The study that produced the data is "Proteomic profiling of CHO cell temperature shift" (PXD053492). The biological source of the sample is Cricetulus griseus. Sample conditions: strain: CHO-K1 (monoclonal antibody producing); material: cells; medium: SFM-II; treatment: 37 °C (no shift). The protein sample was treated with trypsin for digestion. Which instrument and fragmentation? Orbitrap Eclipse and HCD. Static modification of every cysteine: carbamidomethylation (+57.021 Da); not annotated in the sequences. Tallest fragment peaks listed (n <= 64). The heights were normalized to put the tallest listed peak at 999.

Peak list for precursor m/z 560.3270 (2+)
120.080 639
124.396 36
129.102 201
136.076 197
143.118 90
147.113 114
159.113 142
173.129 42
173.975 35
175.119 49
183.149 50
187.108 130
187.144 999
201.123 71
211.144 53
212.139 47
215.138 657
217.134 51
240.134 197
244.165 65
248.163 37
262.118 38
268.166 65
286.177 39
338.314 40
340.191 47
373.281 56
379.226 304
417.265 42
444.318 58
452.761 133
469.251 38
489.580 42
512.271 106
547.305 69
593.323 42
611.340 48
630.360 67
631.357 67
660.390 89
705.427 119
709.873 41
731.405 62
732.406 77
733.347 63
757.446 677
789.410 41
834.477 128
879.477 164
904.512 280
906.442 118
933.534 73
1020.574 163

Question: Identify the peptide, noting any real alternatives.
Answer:
1. VSVENFALLK (highly likely)

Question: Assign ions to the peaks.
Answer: 147.113 is y1, 373.281 is y3, 444.318 is y4, 705.427 is y6, 834.477 is y7, 933.534 is y8, 1020.574 is y9, 187.108 is b2, 286.177 is b3, 129.102 is y1-H2O, 268.166 is b3-H2O, 159.113 is a2, 120.080 is imm F

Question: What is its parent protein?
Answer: Ribosomal protein S6 kinase (Rps6ka4, A0A8C2LK72), residues 28 to 37.

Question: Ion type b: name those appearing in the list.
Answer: b2 and b3.

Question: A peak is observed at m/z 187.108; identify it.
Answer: You are looking at b2 at m/z 187.108, which corresponds to the first 2 residues (VS), charge 1+.

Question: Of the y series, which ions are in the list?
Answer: y1, y3, y4, y6, y7, y8 and y9.